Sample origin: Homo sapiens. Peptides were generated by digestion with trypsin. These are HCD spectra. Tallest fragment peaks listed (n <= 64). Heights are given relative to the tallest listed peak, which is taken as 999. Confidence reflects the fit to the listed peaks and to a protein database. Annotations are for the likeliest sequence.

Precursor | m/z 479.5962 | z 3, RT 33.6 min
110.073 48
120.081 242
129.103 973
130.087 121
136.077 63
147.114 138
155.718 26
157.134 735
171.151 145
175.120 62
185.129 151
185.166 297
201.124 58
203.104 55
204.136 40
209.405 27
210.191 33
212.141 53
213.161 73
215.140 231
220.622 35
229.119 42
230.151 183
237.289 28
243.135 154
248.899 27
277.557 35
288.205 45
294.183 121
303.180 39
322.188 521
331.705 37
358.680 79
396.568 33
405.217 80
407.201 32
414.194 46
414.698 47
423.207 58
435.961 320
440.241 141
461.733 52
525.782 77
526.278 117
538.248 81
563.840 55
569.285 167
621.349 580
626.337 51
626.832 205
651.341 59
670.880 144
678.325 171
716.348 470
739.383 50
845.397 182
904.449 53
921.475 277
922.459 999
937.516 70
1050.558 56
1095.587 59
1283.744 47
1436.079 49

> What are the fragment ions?
y1 +K = 147.114, y2 +F = 294.183, y4 +DQ(deam) = 538.248, y5 +L = 651.341, y8 +PSS = 922.459, y8^2+ = 461.733, y9 +K = 1050.558, y9^2+ = 525.782, y11^2+ +TT = 626.832, b2 +AL = 185.129, y1-H2O = 129.103, y1-NH3 = 130.087, y3-H2O = 405.217, y8-H2O = 904.449, a2 = 157.134, immonium F = 120.081

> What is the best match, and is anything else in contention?
ALTTKPSSLDQ(deam)FK
How sure: firm, 99%
Runners-up: none found

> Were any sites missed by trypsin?
Count: 0.